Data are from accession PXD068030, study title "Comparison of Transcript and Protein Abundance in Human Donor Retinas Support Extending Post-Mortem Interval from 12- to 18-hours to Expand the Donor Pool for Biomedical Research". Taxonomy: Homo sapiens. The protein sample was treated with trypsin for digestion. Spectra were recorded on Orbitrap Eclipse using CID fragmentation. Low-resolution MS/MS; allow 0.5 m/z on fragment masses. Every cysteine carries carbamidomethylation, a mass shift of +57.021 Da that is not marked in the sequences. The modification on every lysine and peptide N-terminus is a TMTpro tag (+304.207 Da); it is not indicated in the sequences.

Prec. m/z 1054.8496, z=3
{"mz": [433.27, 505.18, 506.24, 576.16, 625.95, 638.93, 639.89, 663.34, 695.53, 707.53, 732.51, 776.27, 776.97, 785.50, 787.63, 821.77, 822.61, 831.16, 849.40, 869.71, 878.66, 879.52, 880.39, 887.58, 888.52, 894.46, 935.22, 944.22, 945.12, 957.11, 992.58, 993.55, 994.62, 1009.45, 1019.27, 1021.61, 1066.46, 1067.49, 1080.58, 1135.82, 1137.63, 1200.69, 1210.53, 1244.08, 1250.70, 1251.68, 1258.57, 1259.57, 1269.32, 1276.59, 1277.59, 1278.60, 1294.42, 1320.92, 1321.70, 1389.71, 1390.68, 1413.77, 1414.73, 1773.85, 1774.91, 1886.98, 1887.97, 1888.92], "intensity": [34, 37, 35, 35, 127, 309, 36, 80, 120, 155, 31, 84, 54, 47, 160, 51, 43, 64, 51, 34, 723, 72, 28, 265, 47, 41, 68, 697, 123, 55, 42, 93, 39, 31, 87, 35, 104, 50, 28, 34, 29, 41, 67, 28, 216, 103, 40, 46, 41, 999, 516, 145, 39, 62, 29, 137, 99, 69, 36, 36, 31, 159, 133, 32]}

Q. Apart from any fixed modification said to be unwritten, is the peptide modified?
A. No modifications to list.

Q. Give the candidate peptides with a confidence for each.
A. QLGENFSGIYCSLLPLGCWSADSQR
Reliability: 99%

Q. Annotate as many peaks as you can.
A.
- b1+, 433.27
- y5+, 576.16
- b9++, 625.95
- y11++, 638.93
- y6+, 663.34
- y12++, 695.53
- b10++, 707.53
- b4+, 732.51
- b11++, 787.63
- b12++, 831.16
- y7+, 849.40
- b13-H2O++, 878.66
- b13++, 887.58
- b14++, 944.22
- y16++, 957.11
- b15++, 992.58
- b6+, 993.55
- b6+ 13C, 994.62
- y8+, 1009.45
- y9+, 1066.46
- y9+ 13C, 1067.49
- b7+, 1080.58
- b8+, 1137.63
- b9+, 1250.70
- b9+ 13C, 1251.68
- y11-H2O+, 1258.57
- y11-NH3+, 1259.57
- y11+, 1276.59
- y11+ 13C, 1277.59
- y12+, 1389.71
- y12+ 13C, 1390.68
- b10+, 1413.77
- b10+ 13C, 1414.73
- b13+, 1773.85
- b13+ 13C, 1774.91
- b14+, 1886.98
- b14+ 13C, 1887.97

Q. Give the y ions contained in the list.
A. y5, y6, y7, y8, y9, y11, y12 and y16.

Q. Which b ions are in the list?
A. b1, b4, b6, b7, b8, b9, b10, b11, b12, b13, b14 and b15.

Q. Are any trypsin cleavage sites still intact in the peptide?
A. Missed sites: 0.

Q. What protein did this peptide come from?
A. Acylamino-acid-releasing enzyme (APEH, P13798), residues 351 to 375.